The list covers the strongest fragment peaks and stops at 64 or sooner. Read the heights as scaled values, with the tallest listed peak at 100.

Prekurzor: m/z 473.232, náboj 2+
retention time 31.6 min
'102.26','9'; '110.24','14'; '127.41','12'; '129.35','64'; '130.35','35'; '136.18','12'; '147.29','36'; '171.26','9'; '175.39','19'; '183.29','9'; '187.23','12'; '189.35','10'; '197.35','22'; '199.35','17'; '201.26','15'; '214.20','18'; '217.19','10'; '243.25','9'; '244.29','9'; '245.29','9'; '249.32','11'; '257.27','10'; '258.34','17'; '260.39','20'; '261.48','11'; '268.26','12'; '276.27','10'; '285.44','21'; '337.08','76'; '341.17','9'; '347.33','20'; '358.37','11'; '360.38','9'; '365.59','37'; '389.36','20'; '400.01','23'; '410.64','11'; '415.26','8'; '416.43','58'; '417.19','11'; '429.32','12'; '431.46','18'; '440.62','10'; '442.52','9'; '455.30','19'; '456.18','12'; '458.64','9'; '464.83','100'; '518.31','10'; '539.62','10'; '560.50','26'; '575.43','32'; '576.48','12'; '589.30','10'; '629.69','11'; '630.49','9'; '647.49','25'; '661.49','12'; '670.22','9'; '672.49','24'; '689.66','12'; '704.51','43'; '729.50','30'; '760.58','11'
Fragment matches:
a1 102.26
y1 147.29
b2 217.19
y2-NH3 243.25
y2 260.39
y6^2+ 337.08
y7^2+ 365.59
y3 389.36
y4 518.31
y5 575.43
y5 isotope 576.48
y6 672.49
y7 729.50
Sequence: ESGPGEELK
Match probability: 99%
Close rivals: none found
Mods: none | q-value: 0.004 | Neutral mass: 944.449 Da | Order not fixed by the main ion series: E1-S2

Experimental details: The specimen is from Mus musculus. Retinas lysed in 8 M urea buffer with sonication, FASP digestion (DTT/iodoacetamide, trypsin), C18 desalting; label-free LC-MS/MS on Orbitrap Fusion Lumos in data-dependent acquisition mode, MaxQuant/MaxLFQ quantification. Recorded for this sample: material: retina; genotype: RhoP23H/WT heterozygous; health: retinitis pigmentosa model (autosomal dominant). Protease used: trypsin. Measured on Orbitrap Fusion Lumos (HCD). Expect fragment mass errors of up to 0.5 m/z.